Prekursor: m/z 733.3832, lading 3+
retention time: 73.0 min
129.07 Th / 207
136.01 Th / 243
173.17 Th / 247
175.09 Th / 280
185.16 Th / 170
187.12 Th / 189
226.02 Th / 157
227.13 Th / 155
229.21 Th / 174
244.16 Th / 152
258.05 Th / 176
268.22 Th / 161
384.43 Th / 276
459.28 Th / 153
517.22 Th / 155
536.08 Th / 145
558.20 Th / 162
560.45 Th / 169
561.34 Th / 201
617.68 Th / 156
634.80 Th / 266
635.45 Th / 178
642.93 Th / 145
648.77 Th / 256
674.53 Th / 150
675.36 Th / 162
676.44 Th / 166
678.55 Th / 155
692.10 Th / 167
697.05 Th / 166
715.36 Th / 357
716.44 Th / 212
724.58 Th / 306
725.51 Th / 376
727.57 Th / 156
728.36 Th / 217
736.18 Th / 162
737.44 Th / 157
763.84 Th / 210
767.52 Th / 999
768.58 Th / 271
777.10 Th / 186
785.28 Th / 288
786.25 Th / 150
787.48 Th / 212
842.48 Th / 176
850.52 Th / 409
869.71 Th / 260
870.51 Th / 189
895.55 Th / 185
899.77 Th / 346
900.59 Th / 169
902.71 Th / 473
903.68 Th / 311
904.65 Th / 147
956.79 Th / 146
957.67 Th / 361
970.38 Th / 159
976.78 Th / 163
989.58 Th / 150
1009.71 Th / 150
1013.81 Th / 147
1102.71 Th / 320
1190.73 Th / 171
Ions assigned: 175.09 y1 +R; 767.52 y7; 384.43 y7++; 895.55 y8 +K; 634.80 y11++ +PYL; 678.55 y12++ +S; 728.36 y13++ +V; 899.77 y16++ +VED; 1013.81 y18++ +LD; 173.17 b2 +AT; 1190.73 b11; 459.28 y4-NH3; 268.22 b3-H2O; 136.01 Imm-Y; 768.58 y7 13C
Possible identities:
  ATLDVEDVSPYLKPPPEATR	0.99
Modified residues: none | Elemental formula: C98H156N24O33 | Precursor mass error: +0.5 ppm | Explained intensity: 29% | Bonds covered: 9 of 19 | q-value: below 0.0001 | Organism: Toxoplasma gondii | Measured neutral mass: 2197.128 Da

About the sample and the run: Organism of origin: Toxoplasma gondii. The peptides result from digestion with trypsin. Source instrument: Orbitrap Eclipse. Expect fragment mass errors of up to 0.5 m/z.